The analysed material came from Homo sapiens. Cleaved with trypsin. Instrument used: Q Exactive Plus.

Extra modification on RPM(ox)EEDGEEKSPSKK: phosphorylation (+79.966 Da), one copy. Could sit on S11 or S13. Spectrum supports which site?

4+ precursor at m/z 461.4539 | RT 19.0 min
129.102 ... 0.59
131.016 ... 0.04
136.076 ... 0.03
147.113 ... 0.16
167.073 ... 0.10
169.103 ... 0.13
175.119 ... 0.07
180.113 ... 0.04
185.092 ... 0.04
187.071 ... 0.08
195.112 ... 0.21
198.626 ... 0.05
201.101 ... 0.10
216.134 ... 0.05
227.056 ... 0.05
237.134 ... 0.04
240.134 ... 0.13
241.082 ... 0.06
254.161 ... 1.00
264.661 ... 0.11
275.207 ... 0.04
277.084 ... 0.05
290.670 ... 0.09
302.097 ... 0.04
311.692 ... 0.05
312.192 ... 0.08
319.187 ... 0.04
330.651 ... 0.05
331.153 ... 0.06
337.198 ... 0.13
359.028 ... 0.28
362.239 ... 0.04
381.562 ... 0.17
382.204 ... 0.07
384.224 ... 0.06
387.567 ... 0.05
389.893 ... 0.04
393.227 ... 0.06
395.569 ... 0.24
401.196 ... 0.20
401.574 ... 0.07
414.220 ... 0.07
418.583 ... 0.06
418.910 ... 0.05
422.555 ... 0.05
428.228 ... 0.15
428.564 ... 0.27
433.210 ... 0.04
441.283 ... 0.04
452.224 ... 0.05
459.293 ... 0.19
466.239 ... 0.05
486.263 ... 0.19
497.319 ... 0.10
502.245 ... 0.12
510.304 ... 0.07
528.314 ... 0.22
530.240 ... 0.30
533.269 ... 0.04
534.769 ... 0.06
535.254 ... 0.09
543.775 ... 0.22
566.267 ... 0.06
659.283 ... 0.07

y3 at 362.239 and y4 at 459.293 can be matched with the modification on S11, but not with it on S13. The modification is assigned to S11: RPM(ox)EEDGEEKS(ph)PSKK.

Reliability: firm
Marked peaks: 147.113: y1, 275.207: y2, 362.239: y3, 459.293: y4, 535.254: y9^2, 254.161: b2, 401.196: b3, 201.101: b3^2, 530.240: b4, 659.283: b5, 129.102: y1-H2O, 441.283: y4-H2O, 528.314: y5-H3PO4, 264.661: y5-H3PO4^2, 393.227: y7-H3PO4^2, 433.210: y7-H2O^2, 486.263: y9-H3PO4^2, 543.775: y10-H3PO4^2, 237.134: b2-NH3, 337.198: b3-CH4SO, 466.239: b4-CH4SO, 502.245: a4, 185.092: internal PS, 187.071: internal GE, 216.134: internal SK, 277.084: internal M(ox)E, 302.097: internal EDG